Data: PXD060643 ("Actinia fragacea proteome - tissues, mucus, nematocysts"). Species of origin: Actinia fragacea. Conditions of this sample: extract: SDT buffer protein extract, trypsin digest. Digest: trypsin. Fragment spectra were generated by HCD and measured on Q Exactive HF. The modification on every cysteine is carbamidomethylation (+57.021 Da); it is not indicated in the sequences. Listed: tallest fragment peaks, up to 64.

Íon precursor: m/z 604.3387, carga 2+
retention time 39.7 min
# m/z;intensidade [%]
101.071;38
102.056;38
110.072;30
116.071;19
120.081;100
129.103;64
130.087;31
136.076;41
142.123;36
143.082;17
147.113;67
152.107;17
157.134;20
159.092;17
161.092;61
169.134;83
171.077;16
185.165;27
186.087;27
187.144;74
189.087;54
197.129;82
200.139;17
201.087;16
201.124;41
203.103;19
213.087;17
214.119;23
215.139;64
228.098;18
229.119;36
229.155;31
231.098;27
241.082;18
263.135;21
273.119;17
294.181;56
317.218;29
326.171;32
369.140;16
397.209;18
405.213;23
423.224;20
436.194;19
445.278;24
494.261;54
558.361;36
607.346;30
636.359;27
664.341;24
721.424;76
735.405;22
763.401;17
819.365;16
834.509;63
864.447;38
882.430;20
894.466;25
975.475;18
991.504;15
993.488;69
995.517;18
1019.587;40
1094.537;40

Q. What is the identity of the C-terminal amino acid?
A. Lysine, written K.

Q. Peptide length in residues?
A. A total of 11 residues.

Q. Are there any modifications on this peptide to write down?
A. No reportable modification.

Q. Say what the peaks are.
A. immonium Q (101.07), y(1)-H2O (129.10), y(1)-NH3 (130.09), immonium Y (136.08), y(1) (147.11), a(2) (161.09), b(2)-H2O (171.08), b(2) (189.09), b(3)-H2O (228.10), int(SGQ) (273.12), y(3) (317.22), int(QLY) (405.21), y(4) (445.28), y(5) (558.36), y(6) (721.42), a(7) (735.41), b(7) (763.40), y(7) (834.51), y(9) (1019.59)

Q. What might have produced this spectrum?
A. TSGQLYLQGLK
How sure: 99%
Runners-up: n/a

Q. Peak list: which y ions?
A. y1, y3, y4, y5, y6, y7 and y9.

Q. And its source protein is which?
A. Uncharacterized protein LOC116301224 isoform X1 (LOC116301224, A0A6P8IH55, Actinia tenebrosa), residues 188 to 198.

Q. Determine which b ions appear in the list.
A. b2 and b7.